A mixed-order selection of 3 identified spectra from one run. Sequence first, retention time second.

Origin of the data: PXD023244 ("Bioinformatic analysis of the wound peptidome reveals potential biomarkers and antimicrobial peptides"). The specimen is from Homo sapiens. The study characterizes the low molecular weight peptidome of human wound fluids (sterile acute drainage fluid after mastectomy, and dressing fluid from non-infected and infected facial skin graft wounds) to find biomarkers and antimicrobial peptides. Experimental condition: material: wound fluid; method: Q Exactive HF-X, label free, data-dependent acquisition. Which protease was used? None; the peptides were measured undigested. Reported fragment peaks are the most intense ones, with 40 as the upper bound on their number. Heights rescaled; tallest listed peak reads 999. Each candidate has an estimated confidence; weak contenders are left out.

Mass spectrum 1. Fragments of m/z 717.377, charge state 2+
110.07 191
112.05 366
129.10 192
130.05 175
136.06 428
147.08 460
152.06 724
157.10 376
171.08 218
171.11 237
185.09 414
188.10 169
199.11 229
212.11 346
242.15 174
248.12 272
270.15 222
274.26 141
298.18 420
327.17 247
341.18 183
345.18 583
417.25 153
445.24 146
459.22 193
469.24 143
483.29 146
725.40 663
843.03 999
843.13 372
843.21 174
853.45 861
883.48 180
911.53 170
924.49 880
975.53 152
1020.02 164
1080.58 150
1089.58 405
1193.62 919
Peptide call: SPLFM[+15.9949]GKVVNPTQ
Confidence: almost certain, 99%
Matched peaks:
345.18	y3
147.08	y1
298.18	b3
185.09	b2
1089.58	b10
157.10	a2
248.12	y2
327.17	y3-H2O
459.22	y4
130.05	y1-NH3
911.53	b9-CH4SO
417.25	a4
975.53	b9
445.24	b4
Elution time: 82.8 minutes

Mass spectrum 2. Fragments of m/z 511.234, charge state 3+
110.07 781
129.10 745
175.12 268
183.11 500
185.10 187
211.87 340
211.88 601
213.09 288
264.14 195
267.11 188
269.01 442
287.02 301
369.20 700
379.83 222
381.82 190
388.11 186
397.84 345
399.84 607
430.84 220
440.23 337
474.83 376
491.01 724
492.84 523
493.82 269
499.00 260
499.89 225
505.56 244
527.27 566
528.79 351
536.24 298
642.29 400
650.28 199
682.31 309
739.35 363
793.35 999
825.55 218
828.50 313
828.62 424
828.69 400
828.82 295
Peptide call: [-17.0265]-QVSTHEQPDSAHGR
Confidence: almost certain, 99%
Matched peaks:
793.35	b7
110.07	imm(H)
369.20	y3
527.27	y5
183.11	a2
642.29	y6
739.35	y7
440.23	y4
536.24	b5
175.12	y1
505.56	precursor-NH3³⁺
264.14	y5²⁺
185.10	y3²⁺
Elution time: 30.9 minutes

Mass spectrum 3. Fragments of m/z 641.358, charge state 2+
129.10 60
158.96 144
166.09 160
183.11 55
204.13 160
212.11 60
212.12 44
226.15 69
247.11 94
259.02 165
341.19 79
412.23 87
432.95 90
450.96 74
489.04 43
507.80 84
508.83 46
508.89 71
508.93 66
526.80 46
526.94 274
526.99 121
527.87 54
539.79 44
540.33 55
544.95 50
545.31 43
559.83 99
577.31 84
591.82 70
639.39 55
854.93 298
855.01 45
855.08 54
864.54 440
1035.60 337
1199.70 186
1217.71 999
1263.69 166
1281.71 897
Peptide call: VM[+15.9949]GNPKVKAHGK
Confidence: almost certain, 99%
Matched peaks:
1281.71	precursor
864.54	y8
1035.60	y10
204.13	y2
559.83	y11-CH4SO²⁺
247.11	b2
412.23	y4
341.19	y3
591.82	y11²⁺
129.10	y1-H2O
540.33	y5
183.11	b2-CH4SO
639.39	y6
539.79	b10²⁺
Elution time: 15.8 minutes